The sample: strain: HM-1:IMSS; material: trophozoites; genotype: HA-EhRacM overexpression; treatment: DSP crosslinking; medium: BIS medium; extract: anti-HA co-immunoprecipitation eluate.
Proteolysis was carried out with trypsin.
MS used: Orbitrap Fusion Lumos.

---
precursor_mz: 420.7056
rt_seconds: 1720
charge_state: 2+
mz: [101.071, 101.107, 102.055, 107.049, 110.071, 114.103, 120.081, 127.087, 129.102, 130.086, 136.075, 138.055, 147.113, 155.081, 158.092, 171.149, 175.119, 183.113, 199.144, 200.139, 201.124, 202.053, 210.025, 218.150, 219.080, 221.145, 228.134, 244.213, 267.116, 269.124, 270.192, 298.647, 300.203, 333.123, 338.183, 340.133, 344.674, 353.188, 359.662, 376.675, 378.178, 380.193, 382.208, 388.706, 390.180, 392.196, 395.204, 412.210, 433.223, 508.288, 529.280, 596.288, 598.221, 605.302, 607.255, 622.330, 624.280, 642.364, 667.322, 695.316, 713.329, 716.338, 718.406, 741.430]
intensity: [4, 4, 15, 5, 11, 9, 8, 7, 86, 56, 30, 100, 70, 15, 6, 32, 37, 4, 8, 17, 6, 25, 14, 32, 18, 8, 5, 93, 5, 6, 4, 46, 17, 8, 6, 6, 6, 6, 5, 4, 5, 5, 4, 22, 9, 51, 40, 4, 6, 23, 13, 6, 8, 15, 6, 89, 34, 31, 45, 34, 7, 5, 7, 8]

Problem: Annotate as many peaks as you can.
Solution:
175.119  y1 +R
338.183  y2 +Y
395.204  y3 +G
508.288  y4 +L
622.330  y5 +N
219.080  b2 +AM[Oxidation]
333.123  b3 +N
158.092  y1-NH3
378.178  y3-NH3
605.302  y5-NH3
376.675  y6-NH3^2+
155.081  b2-CH4SO
269.124  b3-CH4SO
382.208  b4-CH4SO
388.706  p-CH4SO^2+
136.075  Y immonium

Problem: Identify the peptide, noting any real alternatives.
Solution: AM[Oxidation]NLGYR (prob. 99%)